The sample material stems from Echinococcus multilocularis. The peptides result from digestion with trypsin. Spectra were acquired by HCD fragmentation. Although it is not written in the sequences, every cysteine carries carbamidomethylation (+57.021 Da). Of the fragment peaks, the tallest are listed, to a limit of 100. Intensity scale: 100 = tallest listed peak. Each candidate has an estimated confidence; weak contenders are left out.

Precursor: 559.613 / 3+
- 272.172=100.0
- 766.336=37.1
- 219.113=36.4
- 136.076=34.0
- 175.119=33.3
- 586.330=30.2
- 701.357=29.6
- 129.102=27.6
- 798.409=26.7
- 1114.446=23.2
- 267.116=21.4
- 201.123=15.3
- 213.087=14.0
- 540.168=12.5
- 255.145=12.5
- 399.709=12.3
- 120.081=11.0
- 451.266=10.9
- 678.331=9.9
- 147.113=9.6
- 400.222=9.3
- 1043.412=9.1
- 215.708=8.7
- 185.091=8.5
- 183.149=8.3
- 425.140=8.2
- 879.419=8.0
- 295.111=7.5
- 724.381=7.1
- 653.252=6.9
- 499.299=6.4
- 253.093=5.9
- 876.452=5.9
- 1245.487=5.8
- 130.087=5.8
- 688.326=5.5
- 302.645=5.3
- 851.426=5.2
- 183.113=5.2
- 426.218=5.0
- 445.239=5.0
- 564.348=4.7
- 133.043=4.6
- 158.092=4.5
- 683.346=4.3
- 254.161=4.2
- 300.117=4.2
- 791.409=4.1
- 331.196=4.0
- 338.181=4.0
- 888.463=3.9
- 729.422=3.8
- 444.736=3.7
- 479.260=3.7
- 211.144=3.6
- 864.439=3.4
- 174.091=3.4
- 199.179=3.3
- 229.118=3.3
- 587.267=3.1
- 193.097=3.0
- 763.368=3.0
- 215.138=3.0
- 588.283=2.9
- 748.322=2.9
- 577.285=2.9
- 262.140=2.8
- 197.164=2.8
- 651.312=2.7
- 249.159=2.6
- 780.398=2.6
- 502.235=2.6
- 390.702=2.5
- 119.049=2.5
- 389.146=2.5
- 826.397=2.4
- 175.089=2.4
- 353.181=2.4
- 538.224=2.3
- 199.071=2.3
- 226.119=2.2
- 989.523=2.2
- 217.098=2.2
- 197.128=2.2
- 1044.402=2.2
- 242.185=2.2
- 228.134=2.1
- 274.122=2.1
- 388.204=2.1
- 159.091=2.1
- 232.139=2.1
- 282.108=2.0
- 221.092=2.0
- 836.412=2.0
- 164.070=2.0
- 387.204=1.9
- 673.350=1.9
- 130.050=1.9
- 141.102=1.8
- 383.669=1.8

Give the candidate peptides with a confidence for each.
LIDHGDDIPDSVQPR
Conf.: 0.99
Other candidates: none in contention

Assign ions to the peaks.
m/z 272.172: y2
m/z 766.336: b7
m/z 175.119: y1
m/z 586.330: y5
m/z 701.357: y6
m/z 798.409: y7
m/z 255.145: y2-NH3
m/z 399.709: y7²⁺
m/z 451.266: a4
m/z 425.140: internal-DHGD
m/z 879.419: b8
m/z 499.299: y4
m/z 851.426: a8
m/z 158.092: y1-NH3
m/z 683.346: y6-H2O
m/z 254.161: y2-H2O
m/z 300.117: internal-PDS
m/z 479.260: b4
m/z 199.179: a2
m/z 748.322: b7-H2O
m/z 651.312: b6
m/z 780.398: y7-H2O
m/z 390.702: y7-H2O²⁺
m/z 282.108: internal-PDS-H2O
m/z 383.669: b7²⁺

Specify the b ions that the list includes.
b4, b6, b7 and b8.

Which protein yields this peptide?
Phosphatidylinositol 4-kinase type 2 (EmuJ_000947300, A0A068YHH4), residues 95 to 109.